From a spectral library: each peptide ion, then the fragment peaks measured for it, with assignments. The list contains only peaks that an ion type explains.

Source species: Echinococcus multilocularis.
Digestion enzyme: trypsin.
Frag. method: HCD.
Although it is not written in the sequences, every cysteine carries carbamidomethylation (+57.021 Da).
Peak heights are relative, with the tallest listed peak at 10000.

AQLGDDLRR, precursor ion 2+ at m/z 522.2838
  m/z=84.045 | rel=708 | ion=immonium Q-NH3
  m/z=86.097 | rel=1990 | ion=immonium L/I
  m/z=112.087 | rel=1277 | ion=immonium R-NH3
  m/z=172.108 | rel=529 | ion=a2+
  m/z=175.119 | rel=5329 | ion=y1+
  m/z=183.076 | rel=3807 | ion=b2-NH3+
  m/z=200.103 | rel=10000 | ion=b2+
  m/z=280.170 | rel=3209 | ion=y4++
  m/z=313.187 | rel=718 | ion=b3+
  m/z=337.681 | rel=450 | ion=y5++
  m/z=366.196 | rel=791 | ion=y6++
  m/z=422.737 | rel=2265 | ion=y7++
  m/z=427.279 | rel=822 | ion=y3-NH3+
  m/z=444.306 | rel=1549 | ion=y3+
  m/z=478.253 | rel=1239 | ion=y8-NH3++
  m/z=486.769 | rel=863 | ion=y8++
  m/z=513.773 | rel=483 | ion=precursor-NH3++
  m/z=542.308 | rel=759 | ion=y4-NH3+
  m/z=559.333 | rel=1081 | ion=y4+
  m/z=714.354 | rel=2074 | ion=y6-NH3+
  m/z=731.393 | rel=950 | ion=y6+
  m/z=827.440 | rel=2290 | ion=y7-NH3+
  m/z=844.467 | rel=1030 | ion=y7+
  m/z=869.448 | rel=721 | ion=b8+
Confidence: confident

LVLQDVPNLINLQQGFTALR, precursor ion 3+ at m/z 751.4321
  m/z=175.119 | rel=3994 | ion=y1+
  m/z=185.165 | rel=5518 | ion=a2+
  m/z=199.180 | rel=862 | ion=int. LI-CO
  m/z=200.139 | rel=2925 | ion=int. NL-CO
  m/z=212.103 | rel=4978 | ion=int. PN
  m/z=213.159 | rel=4973 | ion=b2+
  m/z=227.176 | rel=795 | ion=int. LI
  m/z=228.134 | rel=2849 | ion=int. NL
  m/z=242.151 | rel=3120 | ion=int. LQ
  m/z=244.092 | rel=1370 | ion=int. QD
  m/z=286.174 | rel=786 | ion=int. TAL
  m/z=288.203 | rel=1063 | ion=y2+
  m/z=325.187 | rel=4189 | ion=int. PNL
  m/z=341.219 | rel=1825 | ion=int. VLQ
  m/z=342.216 | rel=865 | ion=y3-NH3+
  m/z=343.162 | rel=912 | ion=int. QDV
  m/z=357.176 | rel=3040 | ion=int. LQD
  m/z=359.241 | rel=1566 | ion=y3+
  m/z=451.747 | rel=1294 | ion=y8-H2O++
  m/z=456.246 | rel=1885 | ion=int. VLQD
  m/z=460.288 | rel=2698 | ion=y4+
  m/z=552.314 | rel=1938 | ion=int. PNLIN
  m/z=569.333 | rel=1871 | ion=b5+
  m/z=607.354 | rel=1564 | ion=y5+
  m/z=664.379 | rel=10000 | ion=y6+
  m/z=668.401 | rel=3743 | ion=b6+
  m/z=774.419 | rel=859 | ion=y7-H2O+
  m/z=775.413 | rel=2206 | ion=y7-NH3+
  m/z=792.436 | rel=9287 | ion=y7+
  m/z=879.490 | rel=3181 | ion=b8+
  m/z=902.481 | rel=743 | ion=y8-H2O+
  m/z=903.475 | rel=2673 | ion=y8-NH3+
  m/z=920.496 | rel=8198 | ion=y8+
  m/z=992.580 | rel=2568 | ion=b9+
  m/z=1033.583 | rel=2766 | ion=y9+
  m/z=1130.589 | rel=1556 | ion=y10-NH3+
  m/z=1147.623 | rel=9023 | ion=y10+
  m/z=1260.701 | rel=1091 | ion=y11+
Confidence: confident

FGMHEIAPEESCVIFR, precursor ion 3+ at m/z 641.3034
  m/z=133.043 | rel=1356 | ion=immonium C(cam)
  m/z=158.092 | rel=942 | ion=y1-NH3+
  m/z=169.097 | rel=1023 | ion=int. AP
  m/z=175.119 | rel=5566 | ion=y1+
  m/z=199.107 | rel=2949 | ion=int. PE-CO
  m/z=227.102 | rel=5254 | ion=int. PE
  m/z=232.111 | rel=1234 | ion=int. CV-CO
  m/z=248.070 | rel=1357 | ion=int. SC
  m/z=260.106 | rel=673 | ion=int. CV
  m/z=267.108 | rel=1300 | ion=int. HE
  m/z=269.105 | rel=577 | ion=int. MH
  m/z=305.161 | rel=2096 | ion=y2-NH3+
  m/z=322.187 | rel=3953 | ion=y2+
  m/z=347.139 | rel=1007 | ion=int. SCV
  m/z=356.145 | rel=3003 | ion=int. PEE
  m/z=373.189 | rel=569 | ion=int. CVI
  m/z=380.191 | rel=735 | ion=int. HEI
  m/z=435.271 | rel=7231 | ion=y3+
  m/z=442.207 | rel=714 | ion=b8++
  m/z=445.200 | rel=1169 | ion=a4+
  m/z=451.229 | rel=668 | ion=int. HEIA
  m/z=455.171 | rel=1022 | ion=int. GMHE
  m/z=473.196 | rel=1214 | ion=b4+
  m/z=534.340 | rel=6230 | ion=y4+
  m/z=559.767 | rel=920 | ion=y9-H2O++
  m/z=568.777 | rel=1569 | ion=y9++
  m/z=574.244 | rel=1469 | ion=a5+
  m/z=584.228 | rel=555 | ion=b5-H2O+
  m/z=602.239 | rel=5366 | ion=b5+
  m/z=687.324 | rel=1295 | ion=a6+
  m/z=694.370 | rel=5469 | ion=y5+
  m/z=715.321 | rel=3845 | ion=b6+
  m/z=763.390 | rel=551 | ion=y6-H2O+
  m/z=768.350 | rel=786 | ion=b7-H2O+
  m/z=781.403 | rel=9365 | ion=y6+
  m/z=786.361 | rel=10000 | ion=b7+
  m/z=892.432 | rel=1552 | ion=y7-H2O+
  m/z=910.445 | rel=6680 | ion=y7+
  m/z=1012.453 | rel=1359 | ion=b9+
  m/z=1021.478 | rel=2208 | ion=y8-H2O+
  m/z=1039.491 | rel=3518 | ion=y8+
  m/z=1136.532 | rel=1746 | ion=y9+
Confidence: confident

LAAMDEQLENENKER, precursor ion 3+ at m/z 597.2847
  m/z=157.134 | rel=10000 | ion=a2+
  m/z=175.119 | rel=6673 | ion=y1+
  m/z=185.129 | rel=9120 | ion=b2+
  m/z=256.166 | rel=2003 | ion=b3+
  m/z=318.113 | rel=1668 | ion=int. AMD
  m/z=373.137 | rel=1557 | ion=int. DEQ
  m/z=395.193 | rel=2913 | ion=y6++
  m/z=546.301 | rel=1857 | ion=y4+
  m/z=571.781 | rel=1332 | ion=y9-NH3++
  m/z=635.807 | rel=1438 | ion=y10-H2O++
  m/z=675.338 | rel=1656 | ion=y5+
  m/z=702.322 | rel=2624 | ion=y11++
  m/z=767.835 | rel=2024 | ion=y12++
  m/z=789.385 | rel=4437 | ion=y6+
  m/z=803.361 | rel=3001 | ion=y13++
  m/z=901.407 | rel=1245 | ion=y7-NH3+
  m/z=918.429 | rel=6397 | ion=y7+
  m/z=1031.508 | rel=5622 | ion=y8+
  m/z=1159.577 | rel=1872 | ion=y9+
  m/z=1403.645 | rel=1318 | ion=y11+
Confidence: confident

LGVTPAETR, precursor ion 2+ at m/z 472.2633
  m/z=70.066 | rel=5592 | ion=immonium P
  m/z=72.082 | rel=6571 | ion=immonium V
  m/z=74.061 | rel=697 | ion=immonium T
  m/z=84.045 | rel=994 | ion=immonium E-H2O
  m/z=86.097 | rel=5525 | ion=immonium L/I
  m/z=102.055 | rel=917 | ion=immonium E
  m/z=143.118 | rel=574 | ion=a2+
  m/z=158.092 | rel=436 | ion=y1-NH3+
  m/z=171.113 | rel=1040 | ion=b2+
  m/z=175.119 | rel=1264 | ion=y1+
  m/z=240.134 | rel=2920 | ion=int. GVT-H2O
  m/z=258.145 | rel=10000 | ion=int. GVT
  m/z=270.181 | rel=462 | ion=b3+
  m/z=287.154 | rel=821 | ion=y5++
  m/z=476.247 | rel=507 | ion=y4+
  m/z=573.299 | rel=3783 | ion=y5+
  m/z=674.345 | rel=1174 | ion=y6+
  m/z=830.435 | rel=659 | ion=y8+
Confidence: confident

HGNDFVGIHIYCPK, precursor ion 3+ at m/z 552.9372
  m/z=120.081 | rel=6436 | ion=immonium F
  m/z=129.103 | rel=8740 | ion=y1-H2O+
  m/z=130.087 | rel=3486 | ion=y1-NH3+
  m/z=133.043 | rel=2407 | ion=immonium C(cam)
  m/z=136.076 | rel=3853 | ion=immonium Y
  m/z=147.113 | rel=5039 | ion=y1+
  m/z=167.093 | rel=1302 | ion=a2+
  m/z=195.088 | rel=3672 | ion=b2+
  m/z=223.155 | rel=2712 | ion=int. IH-CO
  m/z=226.156 | rel=3162 | ion=y2-H2O+
  m/z=244.166 | rel=10000 | ion=y2+
  m/z=251.149 | rel=2700 | ion=int. IH
  m/z=287.098 | rel=2018 | ion=int. GND
  m/z=308.171 | rel=1285 | ion=int. GIH
  m/z=404.196 | rel=3159 | ion=y3+
  m/z=409.205 | rel=3440 | ion=y6++
  m/z=424.157 | rel=4565 | ion=b4+
  m/z=489.232 | rel=3757 | ion=b9++
  m/z=543.231 | rel=1464 | ion=a5+
  m/z=545.776 | rel=1433 | ion=b10++
  m/z=567.258 | rel=5020 | ion=y4+
  m/z=571.224 | rel=4507 | ion=b5+
  m/z=680.341 | rel=4734 | ion=y5+
  m/z=727.313 | rel=4431 | ion=b7+
  m/z=817.406 | rel=3354 | ion=y6+
  m/z=840.403 | rel=5132 | ion=b8+
  m/z=987.507 | rel=1718 | ion=y8+
Confidence: confident